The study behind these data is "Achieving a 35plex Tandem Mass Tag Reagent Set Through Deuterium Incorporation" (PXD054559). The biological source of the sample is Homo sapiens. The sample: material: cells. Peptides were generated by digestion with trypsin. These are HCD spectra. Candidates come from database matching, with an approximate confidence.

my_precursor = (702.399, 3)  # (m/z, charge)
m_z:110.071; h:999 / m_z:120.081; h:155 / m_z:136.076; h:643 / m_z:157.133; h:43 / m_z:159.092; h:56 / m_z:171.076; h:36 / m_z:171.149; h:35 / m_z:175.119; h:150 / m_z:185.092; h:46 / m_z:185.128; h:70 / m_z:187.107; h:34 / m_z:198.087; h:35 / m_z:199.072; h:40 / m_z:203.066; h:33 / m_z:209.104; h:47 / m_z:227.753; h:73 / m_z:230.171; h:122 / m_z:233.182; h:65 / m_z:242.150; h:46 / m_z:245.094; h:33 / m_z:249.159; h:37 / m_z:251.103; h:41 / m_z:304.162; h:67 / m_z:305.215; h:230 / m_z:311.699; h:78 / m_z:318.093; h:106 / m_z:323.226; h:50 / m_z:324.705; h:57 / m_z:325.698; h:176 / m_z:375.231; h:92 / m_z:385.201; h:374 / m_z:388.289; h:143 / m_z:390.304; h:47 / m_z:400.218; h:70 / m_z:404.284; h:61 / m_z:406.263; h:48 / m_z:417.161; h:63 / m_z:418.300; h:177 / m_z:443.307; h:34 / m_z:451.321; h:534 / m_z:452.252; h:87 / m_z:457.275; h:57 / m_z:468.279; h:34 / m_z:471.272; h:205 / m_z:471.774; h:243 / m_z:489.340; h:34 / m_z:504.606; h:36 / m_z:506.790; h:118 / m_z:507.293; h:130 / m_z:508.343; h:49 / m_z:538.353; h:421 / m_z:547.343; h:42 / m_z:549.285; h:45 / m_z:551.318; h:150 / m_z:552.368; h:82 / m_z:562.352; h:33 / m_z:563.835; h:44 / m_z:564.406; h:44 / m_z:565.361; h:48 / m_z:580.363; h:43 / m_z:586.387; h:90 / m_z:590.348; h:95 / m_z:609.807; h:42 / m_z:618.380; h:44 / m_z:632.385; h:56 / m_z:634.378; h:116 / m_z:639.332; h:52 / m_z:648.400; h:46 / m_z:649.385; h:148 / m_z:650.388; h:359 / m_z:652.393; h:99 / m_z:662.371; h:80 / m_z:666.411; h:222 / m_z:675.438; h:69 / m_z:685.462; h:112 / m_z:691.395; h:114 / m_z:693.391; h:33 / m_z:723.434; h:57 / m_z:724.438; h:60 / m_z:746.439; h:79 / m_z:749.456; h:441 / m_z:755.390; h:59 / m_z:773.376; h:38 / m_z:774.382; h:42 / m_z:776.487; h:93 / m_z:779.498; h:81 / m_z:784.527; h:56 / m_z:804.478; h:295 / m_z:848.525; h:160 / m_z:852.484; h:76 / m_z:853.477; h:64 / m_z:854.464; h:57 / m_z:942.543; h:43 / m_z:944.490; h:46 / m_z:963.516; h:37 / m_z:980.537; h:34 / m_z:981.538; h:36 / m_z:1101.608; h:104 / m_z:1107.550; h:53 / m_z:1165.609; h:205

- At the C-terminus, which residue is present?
  It is lysine (K).

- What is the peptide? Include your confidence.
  {"(+304.21)-ITDGLHALQEASNK(+304.21)": "confident, 99%"}

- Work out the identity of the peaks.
  110.071 imm H, 451.321 y1, 804.478 b5, 471.774 b6 2+ M+1, 305.215 cleaved tag, 471.272 b6 2+, 418.300 b1, 507.293 b7 2+ M+1, 506.790 b7 2+, 634.378 b3, 691.395 b4, 652.393 y3, 776.487 a5, 852.484 y5, 723.434 y4, 565.361 y2, 390.304 a1, 963.516 y6-NH3, 981.538 y6 M+1, 980.537 y6